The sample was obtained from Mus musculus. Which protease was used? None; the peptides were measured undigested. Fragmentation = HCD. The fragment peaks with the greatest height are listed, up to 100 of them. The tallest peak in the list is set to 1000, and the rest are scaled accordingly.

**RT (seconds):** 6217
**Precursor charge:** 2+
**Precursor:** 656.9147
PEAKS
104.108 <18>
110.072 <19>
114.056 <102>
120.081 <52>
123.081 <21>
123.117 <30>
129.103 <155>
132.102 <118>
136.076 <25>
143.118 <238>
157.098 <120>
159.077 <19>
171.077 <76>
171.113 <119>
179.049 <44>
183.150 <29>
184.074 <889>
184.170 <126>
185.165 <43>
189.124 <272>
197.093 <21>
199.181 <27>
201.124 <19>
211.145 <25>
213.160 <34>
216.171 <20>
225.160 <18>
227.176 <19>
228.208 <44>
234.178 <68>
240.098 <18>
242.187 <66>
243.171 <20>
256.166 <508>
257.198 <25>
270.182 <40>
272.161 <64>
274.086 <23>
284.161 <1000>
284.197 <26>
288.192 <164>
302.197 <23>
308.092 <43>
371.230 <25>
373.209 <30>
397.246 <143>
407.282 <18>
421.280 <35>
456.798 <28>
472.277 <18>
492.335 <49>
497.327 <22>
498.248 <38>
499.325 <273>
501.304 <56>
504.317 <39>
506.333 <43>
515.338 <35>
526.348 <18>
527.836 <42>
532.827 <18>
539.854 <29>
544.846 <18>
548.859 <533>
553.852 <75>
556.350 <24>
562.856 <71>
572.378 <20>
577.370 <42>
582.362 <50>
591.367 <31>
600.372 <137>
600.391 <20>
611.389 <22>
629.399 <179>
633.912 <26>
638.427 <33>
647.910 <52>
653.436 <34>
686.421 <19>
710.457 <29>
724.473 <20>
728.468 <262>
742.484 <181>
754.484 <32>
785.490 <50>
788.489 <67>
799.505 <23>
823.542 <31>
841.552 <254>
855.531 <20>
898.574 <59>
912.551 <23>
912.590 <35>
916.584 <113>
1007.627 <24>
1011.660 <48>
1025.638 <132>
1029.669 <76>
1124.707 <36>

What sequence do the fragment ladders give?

The precursor at m/z 656.9147, charge 2+, has a neutral mass of 1311.815 Da.

y fragments, read from the C-terminus, starting with one water and one proton (19.018):
y1 132.102: +113.084 = L/I
y2 189.124: +57.022 = G
y3 288.192: +99.068 = V
y ion 788.489: +500.297 = a gap, not read here
y ion 916.584: +128.095 = K
y ion 1029.669: +113.085 = L/I
The last y ion falls 283.15 short of MH+, which corresponds to a gap, not read here

b series (read from the N-terminus; start 1.007, a proton):
b1 114.056: +113.049 = A with the terminal +42.01
b2 171.077: +57.021 = G
b3 284.161: +113.084 = L/I
b4 397.246: +113.085 = L/I
b6 653.436: +256.190 = perhaps K + K
b7 754.484: +101.048 = T
b8 855.531: +101.047 = T
b9 912.551: +57.020 = G
b10 1025.638: +113.087 = L/I
b11 1124.707: +99.069 = V
Remainder from the last b ion to MH+ minus water: 170.10 = perhaps A + V, or G + L/I (order unknown)

Joining the ladders at b 653.436 and y 788.489: 128.10 = K

Matched to (+42.01)-AGLLKKTTGLVGL, 1311.813 Da calc. The masses do not tell L from I, so that choice is not read from the ladders.

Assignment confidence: 99%
Explained peaks: 132.102 y1 +L, 189.124 y2 +G, 288.192 y3 +V, 788.489 y8, 916.584 y9 +K, 1029.669 y10 +L, 515.338 y10^2+, 600.391 y12^2+ +GL, 114.056 b1 +(+42.01)-A, 171.077 b2 +G, 284.161 b3 +L, 397.246 b4 +L, 653.436 b6 +KK, 754.484 b7 +T, 855.531 b8 +T, 912.551 b9 +G, 1025.638 b10 +L, 1124.707 b11 +V, 562.856 b11^2+, 591.367 b12^2+ +G, 171.113 y2-H2O, 270.182 y3-H2O, 898.574 y9-H2O, 1011.660 y10-H2O, 506.333 y10-H2O^2+, 1007.627 b10-H2O, 504.317 b10-H2O^2+, 553.852 b11-H2O^2+, 582.362 b12-H2O^2+, 256.166 a3, 647.910 parent-H2O^2+, 272.161 TGL internal, 284.197 GLL internal, 371.230 TGLV internal, 373.209 TTGL internal